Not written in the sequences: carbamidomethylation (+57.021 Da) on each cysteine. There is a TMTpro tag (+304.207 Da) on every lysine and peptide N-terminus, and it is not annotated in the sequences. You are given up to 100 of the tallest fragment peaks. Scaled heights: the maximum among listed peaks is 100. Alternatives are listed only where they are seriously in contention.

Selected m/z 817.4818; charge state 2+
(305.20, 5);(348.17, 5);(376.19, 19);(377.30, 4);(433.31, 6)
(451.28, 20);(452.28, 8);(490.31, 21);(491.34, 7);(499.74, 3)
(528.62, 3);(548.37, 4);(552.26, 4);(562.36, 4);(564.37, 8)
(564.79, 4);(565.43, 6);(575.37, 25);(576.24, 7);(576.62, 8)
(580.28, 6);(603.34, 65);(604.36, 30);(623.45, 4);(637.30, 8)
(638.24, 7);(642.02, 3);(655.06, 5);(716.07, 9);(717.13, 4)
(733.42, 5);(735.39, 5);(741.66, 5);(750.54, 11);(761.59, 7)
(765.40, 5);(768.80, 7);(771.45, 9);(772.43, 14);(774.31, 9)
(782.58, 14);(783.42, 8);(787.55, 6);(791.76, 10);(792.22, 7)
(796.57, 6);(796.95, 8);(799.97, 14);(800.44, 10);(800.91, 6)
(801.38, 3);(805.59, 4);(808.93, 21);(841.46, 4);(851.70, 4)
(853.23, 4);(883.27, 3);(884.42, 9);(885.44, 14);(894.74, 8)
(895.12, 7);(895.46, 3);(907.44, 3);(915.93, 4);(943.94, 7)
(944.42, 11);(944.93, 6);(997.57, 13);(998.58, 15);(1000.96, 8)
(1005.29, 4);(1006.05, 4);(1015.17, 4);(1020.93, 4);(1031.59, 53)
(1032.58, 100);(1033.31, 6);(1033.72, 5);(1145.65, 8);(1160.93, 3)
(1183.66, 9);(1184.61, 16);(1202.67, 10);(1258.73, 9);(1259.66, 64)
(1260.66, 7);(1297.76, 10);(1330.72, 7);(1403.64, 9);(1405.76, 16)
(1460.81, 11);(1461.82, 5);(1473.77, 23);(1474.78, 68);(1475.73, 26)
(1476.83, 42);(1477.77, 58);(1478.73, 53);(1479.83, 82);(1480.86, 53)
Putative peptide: AGGIPALLGELYR
Conf.: 65%
Not ruled out: AGGIPAILGELYR (30%)
Mass alone cannot separate the I and L versions.
Annotated peaks under the best match: {"451.28": "y3", "580.28": "y4", "637.30": "y5", "750.54": "y6", "1031.59": "y9", "1258.73": "y12", "376.19": "b1", "433.31": "b2", "490.31": "b3", "603.34": "b4", "771.45": "b6", "884.42": "b7", "997.57": "b8", "1183.66": "b10", "562.36": "y4-H2O", "733.42": "y6-NH3", "1184.61": "y11-NH3", "348.17": "a1", "575.37": "a4", "377.30": "b1 isotope", "452.28": "y3 isotope", "491.34": "b3 isotope", "604.36": "b4 isotope"}

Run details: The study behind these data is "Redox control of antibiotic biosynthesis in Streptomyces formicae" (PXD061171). Sample species: Streptomyces formicae. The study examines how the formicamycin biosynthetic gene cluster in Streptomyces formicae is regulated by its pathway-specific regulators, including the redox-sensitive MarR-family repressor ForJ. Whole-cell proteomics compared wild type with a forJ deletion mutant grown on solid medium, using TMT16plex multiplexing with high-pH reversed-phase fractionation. The sample: material: whole-cell biomass; medium: SFM agar; time: 5 days growth. The digest was prepared with trypsin. Instrument used: Orbitrap Eclipse. Fragmentation used: CID. The fragment scans are low resolution (about ±0.5 m/z).